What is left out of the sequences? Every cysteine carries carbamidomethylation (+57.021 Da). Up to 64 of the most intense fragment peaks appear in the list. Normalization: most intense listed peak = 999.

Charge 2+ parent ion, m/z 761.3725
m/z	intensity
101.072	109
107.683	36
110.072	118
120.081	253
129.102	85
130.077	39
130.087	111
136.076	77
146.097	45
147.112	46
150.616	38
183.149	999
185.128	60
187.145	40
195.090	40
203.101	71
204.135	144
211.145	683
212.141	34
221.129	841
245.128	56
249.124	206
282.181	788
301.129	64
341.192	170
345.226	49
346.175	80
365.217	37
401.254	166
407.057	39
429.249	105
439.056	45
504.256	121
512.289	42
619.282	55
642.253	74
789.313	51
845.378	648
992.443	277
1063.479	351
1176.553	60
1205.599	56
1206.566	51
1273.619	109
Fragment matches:
147.112 y1 +K
204.135 y2 +G
341.192 y3 +H
504.256 y4 +Y
619.282 y5 +D
845.378 y7 +PE
992.443 y8 +F
1063.479 y9 +A
1176.553 y10 +L
1273.619 y11 +P
249.124 b2 +TF
346.175 b3 +P
129.102 y1-H2O
130.087 y1-NH3
512.289 b5-H2O
221.129 a2
183.149 int(PL-CO)
185.128 int(LA)
211.145 int(PL)
245.128 int(FP)
282.181 int(PLA)
301.129 int(YH)
429.249 int(FPLA)
642.253 int(PEDYH)
110.072 imm(H)
120.081 imm(F)
136.076 imm(Y)
ID: TFPLAFPEDYHGK (confident)
PTMs: none
Share of listed intensity explained: 88%
Bond coverage: 10 of 12
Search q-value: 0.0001
Protein: Trigger factor (tig, Q0KBK5)
Taxon: Cupriavidus necator
Measured neutral mass: 1520.730 Da
Residues whose order the peaks leave open: T1-F2, P7-E8

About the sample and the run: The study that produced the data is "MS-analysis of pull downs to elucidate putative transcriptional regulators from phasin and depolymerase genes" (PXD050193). Sample organism: Cupriavidus necator H16. Experimental condition: strain: Re2058/pCB113 (derived from H16); material: promoter pull-down eluate from crude protein extract; medium: mineral salts medium with canola oil and urea; treatment: promoter DNA pull-down. The peptides result from digestion with trypsin. Mass spectrometer: Q Exactive HF. Fragment peaks have been charge-reduced to 1+ wherever their charge could be determined.